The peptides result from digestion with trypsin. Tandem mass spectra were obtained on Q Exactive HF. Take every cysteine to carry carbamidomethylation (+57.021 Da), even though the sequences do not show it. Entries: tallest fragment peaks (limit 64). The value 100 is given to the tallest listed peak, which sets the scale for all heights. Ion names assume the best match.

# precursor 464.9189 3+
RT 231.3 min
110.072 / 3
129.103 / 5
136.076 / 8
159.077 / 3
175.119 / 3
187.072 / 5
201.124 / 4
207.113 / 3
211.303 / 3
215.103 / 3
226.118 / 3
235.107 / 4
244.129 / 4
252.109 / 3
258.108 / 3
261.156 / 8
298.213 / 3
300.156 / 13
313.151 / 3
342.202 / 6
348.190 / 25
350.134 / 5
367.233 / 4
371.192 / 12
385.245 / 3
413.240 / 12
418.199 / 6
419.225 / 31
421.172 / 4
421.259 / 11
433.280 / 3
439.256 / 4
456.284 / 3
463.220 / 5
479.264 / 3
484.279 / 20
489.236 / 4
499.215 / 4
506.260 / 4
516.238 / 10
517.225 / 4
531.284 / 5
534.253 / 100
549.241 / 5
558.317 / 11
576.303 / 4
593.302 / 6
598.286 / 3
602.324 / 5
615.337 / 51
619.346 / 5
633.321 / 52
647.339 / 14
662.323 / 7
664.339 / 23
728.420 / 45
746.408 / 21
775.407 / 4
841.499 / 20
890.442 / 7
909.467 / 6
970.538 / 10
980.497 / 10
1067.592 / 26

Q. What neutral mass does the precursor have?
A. The m/z less the proton mass (1.00728), all multiplied by 3, is 1391.735 Da.

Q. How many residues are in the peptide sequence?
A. It contains 13 residues.

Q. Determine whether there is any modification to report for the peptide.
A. No modification to report.

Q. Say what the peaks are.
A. 129.103 (y1-18); 136.076 (imm Y); 159.077 (a2); 187.072 (b2); 207.113 (internal AY-28); 215.103 (internal VD); 235.107 (internal AY); 244.129 (y2-17); 261.156 (y2); 298.213 (internal LIA); 300.156 (b3); 342.202 (internal DLI); 348.190 (y3); 385.245 (a4); 413.240 (b4); 419.225 (y4); 456.284 (a5); 484.279 (b5); 516.238 (y5-18); 517.225 (y5-17); 534.253 (y5); 619.346 (a6); 633.321 (y6); 647.339 (b6); 746.408 (y7); 909.467 (y8); 980.497 (y9)

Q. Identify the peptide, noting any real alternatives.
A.
* ADLIAYLVDASNK (prob. 0.99)

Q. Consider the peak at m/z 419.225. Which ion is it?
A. mz=419.225; ion=y4; description=the last 4 residues (ASNK), charge 1+

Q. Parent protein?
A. Cytochrome c, putative (BN1205_070120, B9PQQ9, Toxoplasma gondii), residues 103 to 115.